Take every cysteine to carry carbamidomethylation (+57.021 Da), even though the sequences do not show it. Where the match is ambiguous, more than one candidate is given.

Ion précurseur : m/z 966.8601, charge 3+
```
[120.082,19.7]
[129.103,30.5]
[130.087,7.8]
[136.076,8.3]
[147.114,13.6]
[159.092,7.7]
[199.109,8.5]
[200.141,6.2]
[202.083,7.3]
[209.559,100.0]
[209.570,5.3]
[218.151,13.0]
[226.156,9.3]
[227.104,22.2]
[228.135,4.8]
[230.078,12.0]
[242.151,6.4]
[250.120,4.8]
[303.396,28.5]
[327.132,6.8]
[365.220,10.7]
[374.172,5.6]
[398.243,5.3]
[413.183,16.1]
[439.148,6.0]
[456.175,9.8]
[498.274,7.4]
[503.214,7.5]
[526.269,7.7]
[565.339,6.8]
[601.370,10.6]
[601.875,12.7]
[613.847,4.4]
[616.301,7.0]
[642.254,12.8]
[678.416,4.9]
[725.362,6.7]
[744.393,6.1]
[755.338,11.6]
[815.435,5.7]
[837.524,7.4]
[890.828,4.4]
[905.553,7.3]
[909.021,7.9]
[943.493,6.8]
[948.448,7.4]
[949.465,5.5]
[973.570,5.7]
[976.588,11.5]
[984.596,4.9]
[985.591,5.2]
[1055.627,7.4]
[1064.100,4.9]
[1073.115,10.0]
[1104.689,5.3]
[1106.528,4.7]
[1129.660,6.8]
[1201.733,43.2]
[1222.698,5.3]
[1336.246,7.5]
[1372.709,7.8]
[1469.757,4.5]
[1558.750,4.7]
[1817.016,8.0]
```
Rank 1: NDPEWLQAKPFEEIPKANILSLFAK
Estimated confidence: firm
Mods: none | Chemical formula: C136H208N32O38 | Precursor mass error: +8.9 ppm | Intensity explained: 51% | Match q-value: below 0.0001 | Species: Drosophila melanogaster | Residues the ladder does not order: N1-D2, Q7-K9, P10-I14, N18-I19, S21-L22
Annotation:
m/z 120.082: imm. F
m/z 129.103: y1-H2O
m/z 130.087: y1-NH3
m/z 147.114: y1
m/z 159.092: imm. W
m/z 200.141: y2-H2O
m/z 202.083: a2
m/z 218.151: y2
m/z 230.078: b2
m/z 327.132: b3
m/z 365.220: y3
m/z 374.172: int. PFE
m/z 413.183: int. PEW
m/z 439.148: b4-NH3
m/z 456.175: b4
m/z 503.214: int. PFEE
m/z 526.269: int. PEWL
m/z 565.339: y5
m/z 601.370: y11++
m/z 601.875: y11++ isotope
m/z 616.301: int. PFEEI
m/z 642.254: b5
m/z 678.416: y6
m/z 725.362: int. PEWLQA
m/z 755.338: b6
m/z 905.553: y8
m/z 909.021: y16++
m/z 976.588: y9
m/z 1064.100: y19-NH3++
m/z 1104.689: y10
m/z 1201.733: y11
m/z 1817.016: y16

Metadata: In terms of species, the sample is from Drosophila melanogaster. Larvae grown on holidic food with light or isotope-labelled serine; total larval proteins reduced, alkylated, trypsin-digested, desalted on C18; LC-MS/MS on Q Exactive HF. Proteins were subjected to digestion with trypsin. Peptide fragmentation: HCD.